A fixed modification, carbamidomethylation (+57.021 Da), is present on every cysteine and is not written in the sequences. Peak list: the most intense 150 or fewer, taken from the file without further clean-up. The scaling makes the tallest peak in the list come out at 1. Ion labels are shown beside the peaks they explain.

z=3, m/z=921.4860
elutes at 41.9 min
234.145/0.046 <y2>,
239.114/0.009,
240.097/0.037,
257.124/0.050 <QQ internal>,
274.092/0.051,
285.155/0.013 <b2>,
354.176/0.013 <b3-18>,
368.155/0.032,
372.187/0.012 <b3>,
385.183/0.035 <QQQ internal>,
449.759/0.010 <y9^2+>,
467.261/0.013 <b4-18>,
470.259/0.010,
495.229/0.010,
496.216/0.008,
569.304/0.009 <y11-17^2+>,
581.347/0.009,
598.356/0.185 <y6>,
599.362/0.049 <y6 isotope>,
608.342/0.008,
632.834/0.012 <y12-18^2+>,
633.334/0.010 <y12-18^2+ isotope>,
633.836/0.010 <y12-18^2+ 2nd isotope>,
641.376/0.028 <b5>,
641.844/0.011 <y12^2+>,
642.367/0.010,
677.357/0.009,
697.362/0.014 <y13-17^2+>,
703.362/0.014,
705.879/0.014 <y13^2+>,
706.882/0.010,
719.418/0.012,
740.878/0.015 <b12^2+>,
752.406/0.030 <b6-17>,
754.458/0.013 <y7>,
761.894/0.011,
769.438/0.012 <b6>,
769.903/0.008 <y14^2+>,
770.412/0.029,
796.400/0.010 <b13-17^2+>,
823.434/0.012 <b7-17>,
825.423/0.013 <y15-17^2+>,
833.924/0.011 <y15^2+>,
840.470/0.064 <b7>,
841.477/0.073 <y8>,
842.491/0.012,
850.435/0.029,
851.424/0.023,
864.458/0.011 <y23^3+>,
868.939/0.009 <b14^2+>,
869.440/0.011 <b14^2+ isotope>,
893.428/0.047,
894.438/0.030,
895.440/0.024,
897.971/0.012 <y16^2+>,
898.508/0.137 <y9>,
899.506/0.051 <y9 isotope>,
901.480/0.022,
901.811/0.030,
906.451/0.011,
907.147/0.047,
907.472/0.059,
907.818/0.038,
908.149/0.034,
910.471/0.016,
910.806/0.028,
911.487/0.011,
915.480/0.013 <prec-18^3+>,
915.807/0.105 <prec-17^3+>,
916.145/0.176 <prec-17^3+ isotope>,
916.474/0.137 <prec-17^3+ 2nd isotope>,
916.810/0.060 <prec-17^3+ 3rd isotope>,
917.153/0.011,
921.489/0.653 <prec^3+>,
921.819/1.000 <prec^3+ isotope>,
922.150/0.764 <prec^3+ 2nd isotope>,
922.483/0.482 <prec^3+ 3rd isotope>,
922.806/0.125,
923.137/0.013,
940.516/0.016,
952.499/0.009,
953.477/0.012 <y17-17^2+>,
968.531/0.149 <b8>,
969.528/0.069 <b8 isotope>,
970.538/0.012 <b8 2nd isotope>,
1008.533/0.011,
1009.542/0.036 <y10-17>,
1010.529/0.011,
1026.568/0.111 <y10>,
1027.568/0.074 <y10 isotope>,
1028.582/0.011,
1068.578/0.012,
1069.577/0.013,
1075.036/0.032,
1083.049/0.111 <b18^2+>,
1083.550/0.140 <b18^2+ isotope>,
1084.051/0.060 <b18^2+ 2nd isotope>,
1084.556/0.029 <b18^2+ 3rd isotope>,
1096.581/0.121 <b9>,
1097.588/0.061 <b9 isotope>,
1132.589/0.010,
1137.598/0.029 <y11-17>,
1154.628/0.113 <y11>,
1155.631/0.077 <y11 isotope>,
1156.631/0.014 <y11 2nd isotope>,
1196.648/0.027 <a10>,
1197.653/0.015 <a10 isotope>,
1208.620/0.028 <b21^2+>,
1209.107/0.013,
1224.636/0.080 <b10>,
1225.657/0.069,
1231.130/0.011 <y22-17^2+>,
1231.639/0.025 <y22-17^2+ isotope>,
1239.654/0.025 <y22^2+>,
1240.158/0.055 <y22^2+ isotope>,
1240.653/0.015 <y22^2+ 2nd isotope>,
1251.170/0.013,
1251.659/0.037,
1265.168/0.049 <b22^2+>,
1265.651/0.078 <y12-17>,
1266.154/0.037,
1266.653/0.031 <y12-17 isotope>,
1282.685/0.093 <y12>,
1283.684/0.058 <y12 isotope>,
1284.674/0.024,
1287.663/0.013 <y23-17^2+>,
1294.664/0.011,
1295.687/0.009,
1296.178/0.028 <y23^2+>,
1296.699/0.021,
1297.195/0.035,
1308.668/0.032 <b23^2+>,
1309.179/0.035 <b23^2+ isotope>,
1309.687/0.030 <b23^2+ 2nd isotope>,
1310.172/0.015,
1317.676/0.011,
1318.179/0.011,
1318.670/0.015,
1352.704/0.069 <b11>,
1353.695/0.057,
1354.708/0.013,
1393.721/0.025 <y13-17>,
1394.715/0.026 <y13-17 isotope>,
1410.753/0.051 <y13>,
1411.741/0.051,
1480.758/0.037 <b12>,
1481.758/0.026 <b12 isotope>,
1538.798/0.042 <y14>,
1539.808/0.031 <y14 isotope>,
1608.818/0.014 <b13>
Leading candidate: (carb)-QISLRQAQQQQQQQQGSRPPGLSK
Confidence: 0.99
Alternatives: none found
Mods: carbamylation on the N-terminus
Molecular formula: C113H192N42O39
Monoisotopic mass: 2761.4332 Da
Precursor mass error: +1.1 ppm
Protein: MAX gene-associated protein (MGA, Q8IWI9)
Residues: 967-990
Protein's organism: Homo sapiens
Neutral mass: 2761.436 Da
Order taken from the database: L4-R5, P19-G21

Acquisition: The sample derives from Homo sapiens. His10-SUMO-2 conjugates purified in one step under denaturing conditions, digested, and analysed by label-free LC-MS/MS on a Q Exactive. Sample details: strain: U2OS; treatment: hydroxyurea; time: 2 h; extract: His10-SUMO-2 conjugate purification (denaturing). Proteins were digested with trypsin. Spectra were acquired by HCD fragmentation.